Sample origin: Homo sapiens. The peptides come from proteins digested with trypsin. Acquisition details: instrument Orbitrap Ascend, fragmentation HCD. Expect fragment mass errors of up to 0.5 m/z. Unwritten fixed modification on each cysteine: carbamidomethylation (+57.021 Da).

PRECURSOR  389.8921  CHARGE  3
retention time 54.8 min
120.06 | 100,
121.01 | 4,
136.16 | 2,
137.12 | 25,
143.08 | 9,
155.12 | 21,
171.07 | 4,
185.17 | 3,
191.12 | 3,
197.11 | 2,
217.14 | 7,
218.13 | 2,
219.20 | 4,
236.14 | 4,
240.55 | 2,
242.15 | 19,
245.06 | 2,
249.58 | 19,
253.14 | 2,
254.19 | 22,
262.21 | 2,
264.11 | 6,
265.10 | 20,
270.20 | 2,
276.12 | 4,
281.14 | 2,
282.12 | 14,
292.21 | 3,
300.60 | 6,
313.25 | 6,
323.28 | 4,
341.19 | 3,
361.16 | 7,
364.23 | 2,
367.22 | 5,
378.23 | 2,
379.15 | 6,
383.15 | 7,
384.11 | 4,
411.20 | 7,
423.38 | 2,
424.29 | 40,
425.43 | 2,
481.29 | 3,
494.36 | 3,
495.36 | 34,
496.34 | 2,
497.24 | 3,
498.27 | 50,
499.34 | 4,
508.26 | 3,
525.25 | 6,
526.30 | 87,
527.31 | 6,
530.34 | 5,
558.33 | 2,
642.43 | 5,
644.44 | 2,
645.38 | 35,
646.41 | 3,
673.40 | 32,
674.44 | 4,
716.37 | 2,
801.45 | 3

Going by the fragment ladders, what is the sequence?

The precursor sits at m/z 389.8921 with charge 3+, so the neutral mass is 1166.654 Da.

We read the y series from the C-terminus, starting from water plus a proton (19.018):
y(n) 155.12: +136.10 = an unresolved gap
y(n) 254.19: +99.07 = V
y(n) 367.22: +113.03 = L/I
y(n) 424.29: +57.07 = G
y(n) 495.36: +71.07 = A
y(n) 642.43: +147.07 = F
Gap from the last y ion to MH+: 525.23 = an unresolved gap

From the N-terminus, the b series, with one proton (1.007) as its origin:
b(n) 282.12: +281.11 = an unresolved gap
b(n) 379.15: +97.03 = P
b(n) 526.30: +147.15 = F
b(n) 673.40: +147.10 = F
b(n) 801.45: +128.05 = a gap (could be K/Q, or A + G, in either order)
From the last b ion to the whole peptide (MH+, less water): 348.20 = an unresolved gap

Reading, N- to C-terminus: [281.11 Da]PFFAGLV[136.10 Da] (unresolved stretches are given as masses). L stands for leucine or isoleucine, which have the same mass.

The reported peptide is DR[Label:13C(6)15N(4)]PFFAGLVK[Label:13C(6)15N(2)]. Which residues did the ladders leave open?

DR[Label:13C(6)15N(4)] accounts for the 281.11 gap (calc. 281.136).
K[Label:13C(6)15N(2)] accounts for the 136.10 gap (calc. 136.109).
Peptide mass: 1166.657 Da (calculated).

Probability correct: 99%
Peak assignments: 120.06 = immonium F | 137.12 = y1-H2O | 155.12 = y1 | 236.14 = y2-H2O | 254.19 = y2 | 265.10 = b2-NH3 | 282.12 = b2 | 361.16 = b3-H2O | 367.22 = y3 | 379.15 = b3 | 424.29 = y4 | 425.43 = y4 isotope | 495.36 = y5 | 496.34 = y5 isotope | 498.27 = b9-H2O 2+ or a4 | 508.26 = b4-H2O | 526.30 = b4 | 527.31 = b4 isotope | 642.43 = y6 | 673.40 = b5 | 674.44 = b5 isotope | 801.45 = b7